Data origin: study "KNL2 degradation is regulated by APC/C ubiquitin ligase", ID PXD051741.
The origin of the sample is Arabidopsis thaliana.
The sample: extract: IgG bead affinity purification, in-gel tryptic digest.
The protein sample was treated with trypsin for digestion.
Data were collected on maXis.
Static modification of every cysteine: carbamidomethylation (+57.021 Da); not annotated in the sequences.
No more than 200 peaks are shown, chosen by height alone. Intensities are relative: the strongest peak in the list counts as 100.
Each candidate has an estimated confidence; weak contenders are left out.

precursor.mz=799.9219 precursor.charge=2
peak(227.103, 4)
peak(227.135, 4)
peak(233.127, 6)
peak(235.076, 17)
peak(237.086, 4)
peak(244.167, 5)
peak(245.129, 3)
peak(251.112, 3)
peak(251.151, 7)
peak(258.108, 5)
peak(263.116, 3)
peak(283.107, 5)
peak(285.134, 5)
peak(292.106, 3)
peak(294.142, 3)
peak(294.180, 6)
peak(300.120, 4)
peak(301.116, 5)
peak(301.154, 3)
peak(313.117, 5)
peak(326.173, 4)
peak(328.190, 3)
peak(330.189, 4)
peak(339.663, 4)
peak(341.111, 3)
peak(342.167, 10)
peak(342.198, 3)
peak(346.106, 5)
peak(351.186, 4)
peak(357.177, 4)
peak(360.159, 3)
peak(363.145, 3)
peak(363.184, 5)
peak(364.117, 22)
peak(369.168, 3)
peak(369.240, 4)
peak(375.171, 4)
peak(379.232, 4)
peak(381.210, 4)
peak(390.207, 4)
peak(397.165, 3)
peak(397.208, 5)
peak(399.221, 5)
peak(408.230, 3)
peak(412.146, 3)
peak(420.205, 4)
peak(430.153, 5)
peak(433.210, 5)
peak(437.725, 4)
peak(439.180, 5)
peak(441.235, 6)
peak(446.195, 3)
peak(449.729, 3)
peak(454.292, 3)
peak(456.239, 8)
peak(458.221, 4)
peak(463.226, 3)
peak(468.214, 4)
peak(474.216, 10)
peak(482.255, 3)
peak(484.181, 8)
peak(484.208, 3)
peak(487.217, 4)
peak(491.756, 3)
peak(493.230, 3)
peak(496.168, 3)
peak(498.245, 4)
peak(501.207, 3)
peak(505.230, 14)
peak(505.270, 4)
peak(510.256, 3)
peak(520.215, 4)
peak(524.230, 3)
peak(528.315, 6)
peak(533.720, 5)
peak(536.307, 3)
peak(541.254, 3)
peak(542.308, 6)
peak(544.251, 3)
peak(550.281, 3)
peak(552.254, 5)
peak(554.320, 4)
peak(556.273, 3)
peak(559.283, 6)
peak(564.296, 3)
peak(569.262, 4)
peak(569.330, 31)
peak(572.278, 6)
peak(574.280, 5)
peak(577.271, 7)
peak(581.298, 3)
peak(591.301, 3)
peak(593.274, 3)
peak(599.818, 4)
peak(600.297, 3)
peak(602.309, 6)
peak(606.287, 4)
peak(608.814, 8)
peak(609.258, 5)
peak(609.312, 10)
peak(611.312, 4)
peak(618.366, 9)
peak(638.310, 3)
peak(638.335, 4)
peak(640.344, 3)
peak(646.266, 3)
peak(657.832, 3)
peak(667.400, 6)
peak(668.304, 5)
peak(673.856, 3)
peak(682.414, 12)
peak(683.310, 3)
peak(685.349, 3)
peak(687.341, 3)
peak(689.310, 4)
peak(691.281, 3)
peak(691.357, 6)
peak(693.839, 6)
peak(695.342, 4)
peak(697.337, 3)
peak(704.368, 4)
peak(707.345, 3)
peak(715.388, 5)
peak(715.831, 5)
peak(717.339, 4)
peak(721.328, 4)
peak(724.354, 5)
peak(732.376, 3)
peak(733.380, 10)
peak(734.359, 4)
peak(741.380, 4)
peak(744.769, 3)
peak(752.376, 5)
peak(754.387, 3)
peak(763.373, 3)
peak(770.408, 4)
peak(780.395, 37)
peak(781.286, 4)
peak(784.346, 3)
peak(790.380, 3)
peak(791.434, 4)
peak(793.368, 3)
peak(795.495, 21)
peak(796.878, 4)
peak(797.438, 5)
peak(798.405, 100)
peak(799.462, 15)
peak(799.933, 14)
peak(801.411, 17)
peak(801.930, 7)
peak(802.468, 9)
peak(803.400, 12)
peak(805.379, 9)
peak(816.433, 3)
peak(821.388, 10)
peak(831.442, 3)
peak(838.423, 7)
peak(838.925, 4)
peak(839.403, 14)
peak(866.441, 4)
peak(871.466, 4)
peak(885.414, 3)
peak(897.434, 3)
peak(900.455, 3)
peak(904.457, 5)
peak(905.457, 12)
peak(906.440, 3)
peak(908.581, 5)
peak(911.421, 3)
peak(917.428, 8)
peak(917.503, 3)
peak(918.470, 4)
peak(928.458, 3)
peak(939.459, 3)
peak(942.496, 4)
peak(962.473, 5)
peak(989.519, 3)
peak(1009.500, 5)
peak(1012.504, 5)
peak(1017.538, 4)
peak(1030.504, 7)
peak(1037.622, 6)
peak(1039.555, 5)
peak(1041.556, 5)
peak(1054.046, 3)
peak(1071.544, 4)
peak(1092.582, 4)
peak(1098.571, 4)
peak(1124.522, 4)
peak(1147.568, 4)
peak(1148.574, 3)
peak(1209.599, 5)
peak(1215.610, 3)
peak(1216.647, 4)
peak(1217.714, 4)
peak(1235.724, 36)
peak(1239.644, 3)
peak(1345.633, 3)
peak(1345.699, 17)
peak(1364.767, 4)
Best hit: M(ox)SEPTEIILPEVPK (0.99)
Mods: oxidation on M1 | Formula: C71H119N15O24S | Calculated monoisotopic mass: 1597.8273 Da | Explained intensity: 19% | Cleavages seen: 8 of 13 | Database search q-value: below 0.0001 | Precursor neutral mass: 1597.829 Da | Residues whose order the peaks leave open: M1-S2, P4-T5, P10-V12, P13-K14
Peak assignments: 235.08 b(2), 244.17 y(2), 300.12 b(3)-CH4SO, 326.17 int(PEV), 346.11 b(3)-H2O, 364.12 b(3), 441.24 int(PTEI), 554.32 int(PTEII), 569.33 y(5), 618.37 y(11)^2, 667.40 int(PTEIIL), 682.41 y(6), 795.50 y(7), 908.58 y(8), 917.43 b(8), 1012.50 b(9)-H2O, 1030.50 b(9), 1037.62 y(9), 1217.71 y(11)-H2O, 1235.72 y(11), 1364.77 y(12)